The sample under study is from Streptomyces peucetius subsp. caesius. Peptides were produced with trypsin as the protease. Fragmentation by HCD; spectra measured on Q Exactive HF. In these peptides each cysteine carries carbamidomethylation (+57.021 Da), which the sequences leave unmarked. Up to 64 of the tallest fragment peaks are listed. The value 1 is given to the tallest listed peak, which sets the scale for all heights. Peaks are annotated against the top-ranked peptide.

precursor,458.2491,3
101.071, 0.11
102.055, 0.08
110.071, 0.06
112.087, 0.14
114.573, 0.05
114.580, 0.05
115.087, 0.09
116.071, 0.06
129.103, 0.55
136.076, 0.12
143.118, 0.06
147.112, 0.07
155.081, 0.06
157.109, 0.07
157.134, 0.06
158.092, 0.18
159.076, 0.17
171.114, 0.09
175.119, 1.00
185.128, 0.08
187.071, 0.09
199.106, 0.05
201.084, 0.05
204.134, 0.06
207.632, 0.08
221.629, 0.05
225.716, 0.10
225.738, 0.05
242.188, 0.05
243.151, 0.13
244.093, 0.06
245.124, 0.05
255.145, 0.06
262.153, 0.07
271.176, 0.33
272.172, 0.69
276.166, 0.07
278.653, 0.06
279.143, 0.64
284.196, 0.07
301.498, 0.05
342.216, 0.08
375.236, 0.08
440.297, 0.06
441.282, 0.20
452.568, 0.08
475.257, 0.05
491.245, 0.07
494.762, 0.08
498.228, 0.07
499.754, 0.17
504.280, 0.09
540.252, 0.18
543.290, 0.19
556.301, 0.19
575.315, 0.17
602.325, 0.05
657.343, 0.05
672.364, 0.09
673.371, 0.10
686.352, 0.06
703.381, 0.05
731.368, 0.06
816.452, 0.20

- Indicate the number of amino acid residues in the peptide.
  11 residues.

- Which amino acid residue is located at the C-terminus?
  Arginine (R).

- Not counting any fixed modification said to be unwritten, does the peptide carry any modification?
  Modifications to report: none.

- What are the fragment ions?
  175.119 y_1; 262.153 y_2; 375.236 y_3; 504.280 y_4; 575.315 y_5; 703.381 y_6; 816.452 y_7; 157.109 b_2²⁺; 221.629 b_3²⁺; 279.143 b_4²⁺; 499.754 b_8²⁺; 556.301 b_9²⁺; 158.092 y_1-NH3; 245.124 y_2-NH3; 686.352 y_6-NH3; 540.252 b_4-NH3; 491.245 b_8-NH3²⁺; 452.568 p-NH3³⁺; 101.071 immonium Q; 102.055 immonium E; 112.087 immonium R-NH3

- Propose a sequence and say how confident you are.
  - RREDIQAEISR	99%

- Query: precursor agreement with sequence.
  Calc. m/z 458.2479, error +2.6 ppm.

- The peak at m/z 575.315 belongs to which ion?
  The signal at m/z 575.315 is annotated y_5: the last 5 residues (AEISR), charge 1+.

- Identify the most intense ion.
  The peak at m/z 175.119 comes from y_1, that is, the last residue (R), charge 1+.

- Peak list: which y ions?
  y1, y2, y3, y4, y5, y6 and y7.